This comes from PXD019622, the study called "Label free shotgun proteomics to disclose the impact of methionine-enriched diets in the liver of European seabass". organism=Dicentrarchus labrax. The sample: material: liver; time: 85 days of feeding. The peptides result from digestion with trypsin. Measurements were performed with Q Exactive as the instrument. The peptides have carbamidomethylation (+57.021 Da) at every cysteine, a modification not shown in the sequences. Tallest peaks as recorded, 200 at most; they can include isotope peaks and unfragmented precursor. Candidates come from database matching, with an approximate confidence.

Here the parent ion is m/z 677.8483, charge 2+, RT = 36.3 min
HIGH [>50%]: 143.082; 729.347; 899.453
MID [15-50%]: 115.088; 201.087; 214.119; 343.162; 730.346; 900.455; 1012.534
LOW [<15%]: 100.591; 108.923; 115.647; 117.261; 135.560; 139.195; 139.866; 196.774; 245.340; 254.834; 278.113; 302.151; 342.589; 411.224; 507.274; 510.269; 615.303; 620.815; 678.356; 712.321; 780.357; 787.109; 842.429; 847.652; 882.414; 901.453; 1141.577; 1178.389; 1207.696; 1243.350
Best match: AAAEIGINATHMR - 99%
Chemical formula: C56H95N19O18S | Theoretical neutral mass: 1353.6823 Da | Mass error: -0.2 ppm | Precursor neutral mass: 1353.682 Da | Residues whose order the peaks leave open: A9-R13
Annotation: 899.453 -> y8, 729.347 -> y6, 143.082 -> b2, 201.087 -> AE internal, 1012.534 -> y9, 214.119 -> b3, 343.162 -> b4, 900.455 -> y8 isotope, 730.346 -> y6 isotope, 115.088 -> a2, 712.321 -> y6-NH3, 842.429 -> y7, 615.303 -> y5, 901.453 -> y8 2nd isotope, 1141.577 -> y10